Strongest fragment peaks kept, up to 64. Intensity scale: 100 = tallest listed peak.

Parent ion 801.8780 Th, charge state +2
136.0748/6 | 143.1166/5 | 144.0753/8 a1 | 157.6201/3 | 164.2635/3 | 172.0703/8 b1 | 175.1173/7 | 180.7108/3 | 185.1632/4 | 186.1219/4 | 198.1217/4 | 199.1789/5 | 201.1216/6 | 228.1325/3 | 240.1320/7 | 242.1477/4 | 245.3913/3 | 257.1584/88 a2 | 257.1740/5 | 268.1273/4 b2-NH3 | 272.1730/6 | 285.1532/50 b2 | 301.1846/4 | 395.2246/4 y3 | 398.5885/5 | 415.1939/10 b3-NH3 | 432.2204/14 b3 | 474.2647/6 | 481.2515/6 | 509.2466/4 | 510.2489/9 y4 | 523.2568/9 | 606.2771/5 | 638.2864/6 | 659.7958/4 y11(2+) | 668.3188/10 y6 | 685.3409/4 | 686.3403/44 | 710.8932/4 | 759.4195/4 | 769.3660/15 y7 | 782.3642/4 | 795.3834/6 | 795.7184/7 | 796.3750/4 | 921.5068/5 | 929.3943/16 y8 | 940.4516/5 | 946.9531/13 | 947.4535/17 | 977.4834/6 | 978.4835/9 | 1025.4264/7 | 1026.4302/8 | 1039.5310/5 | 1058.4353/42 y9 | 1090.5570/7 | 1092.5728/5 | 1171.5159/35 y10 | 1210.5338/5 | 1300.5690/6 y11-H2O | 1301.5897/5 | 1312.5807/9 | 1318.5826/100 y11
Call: [Carbamidomethyl]-NIFIEC[Carbamidomethyl]TGTDFTK (moderate, 70%)
Observed mass: 1601.741 Da

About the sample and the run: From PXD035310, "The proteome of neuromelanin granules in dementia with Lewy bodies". The sample was taken from Homo sapiens. The enzyme used for digestion was trypsin. The instrument was Orbitrap Fusion Lumos, and the fragmentation method was HCD.